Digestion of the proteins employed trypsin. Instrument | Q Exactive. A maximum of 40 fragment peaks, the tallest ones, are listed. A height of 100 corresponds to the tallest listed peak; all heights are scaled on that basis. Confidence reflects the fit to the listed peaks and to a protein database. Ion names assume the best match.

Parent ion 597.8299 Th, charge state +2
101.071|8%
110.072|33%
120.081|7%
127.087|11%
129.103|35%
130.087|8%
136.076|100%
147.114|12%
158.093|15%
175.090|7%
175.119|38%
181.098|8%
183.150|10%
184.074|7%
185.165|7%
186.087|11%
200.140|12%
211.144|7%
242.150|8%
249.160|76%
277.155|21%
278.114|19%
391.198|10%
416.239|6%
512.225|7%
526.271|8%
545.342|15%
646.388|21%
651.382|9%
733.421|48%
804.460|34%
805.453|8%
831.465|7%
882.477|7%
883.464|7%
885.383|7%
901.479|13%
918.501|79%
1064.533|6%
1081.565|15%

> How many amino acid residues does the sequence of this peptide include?
It has 11 residues.

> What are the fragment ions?
175.119 (y(1)), 545.342 (y(5)), 646.388 (y(6)), 733.421 (y(7)), 804.460 (y(8)), 918.501 (y(9)), 1081.565 (y(10)), 277.155 (b(2)), 391.198 (b(3)), 158.093 (y(1)-NH3), 901.479 (y(9)-NH3), 1064.533 (y(10)-NH3), 249.160 (a(2)), 186.087 (int(NA)), 278.114 (int(YN)), 136.076 (Y immonium)

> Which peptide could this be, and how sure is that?
IYNASTGTLVR
Certainty: near certain

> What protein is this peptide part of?
Chromatin assembly factor 1 protein (cac-2, Q7SGQ8), residues 149 to 159.

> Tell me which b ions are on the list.
b2 and b3.